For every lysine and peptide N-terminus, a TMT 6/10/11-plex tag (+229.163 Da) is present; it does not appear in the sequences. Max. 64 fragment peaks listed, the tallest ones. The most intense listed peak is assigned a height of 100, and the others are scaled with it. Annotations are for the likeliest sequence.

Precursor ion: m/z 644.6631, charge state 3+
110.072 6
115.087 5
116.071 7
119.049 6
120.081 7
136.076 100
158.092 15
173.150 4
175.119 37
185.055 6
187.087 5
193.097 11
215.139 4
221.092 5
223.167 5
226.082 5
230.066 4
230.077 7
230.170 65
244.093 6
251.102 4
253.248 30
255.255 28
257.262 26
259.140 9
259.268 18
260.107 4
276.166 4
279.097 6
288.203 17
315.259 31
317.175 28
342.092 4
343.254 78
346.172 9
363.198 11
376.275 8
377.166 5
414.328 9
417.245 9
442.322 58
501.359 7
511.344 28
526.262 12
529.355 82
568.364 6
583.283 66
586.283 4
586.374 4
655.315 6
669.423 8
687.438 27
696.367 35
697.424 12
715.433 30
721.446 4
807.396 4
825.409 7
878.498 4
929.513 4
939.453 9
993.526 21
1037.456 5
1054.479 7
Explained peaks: 175.119 y1 | 276.166 y2 | 363.198 y3 | 526.262 y4 | 583.283 y5 | 696.367 y6 | 825.409 y7 | 939.453 y8 | 1054.479 y9 | 343.254 b1 | 442.322 b2 | 529.355 b3 | 715.433 b4 | 878.498 b5 | 993.526 b6 | 158.092 y1-NH3 | 259.140 y2-NH3 | 346.172 y3-NH3 | 807.396 y7-H2O | 1037.456 y9-NH3 | 511.344 b3-H2O | 697.424 b4-H2O | 315.259 a1 | 414.328 a2 | 501.359 a3 | 687.438 a4 | 193.097 internal GY-CO | 221.092 internal GY | 226.082 internal NE-H2O | 230.077 internal DN | 244.093 internal NE | 251.102 internal YS | 279.097 internal YD | 136.076 imm. Y | 230.170 intact tag
Proposed peptide: LVSWYDNELGYSTR
Estimated confidence: 99%
Other possibilities: none close
Molecular formula: C85[13C]4H131N20[15N]O27
Calculated monoisotopic mass: 1930.9628 Da
Error: +2.4 ppm
Matched intensity: 75%
Precursor neutral mass: 1930.967 Da
Residues whose order the peaks leave open: none

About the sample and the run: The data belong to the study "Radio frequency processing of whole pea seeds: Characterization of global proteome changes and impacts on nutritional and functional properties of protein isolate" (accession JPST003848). The analysed material came from Lathyrus oleraceus subsp. oleraceus. Experimental condition: material: seed protein isolate. The protease used was trypsin. MS instrument: Q Exactive.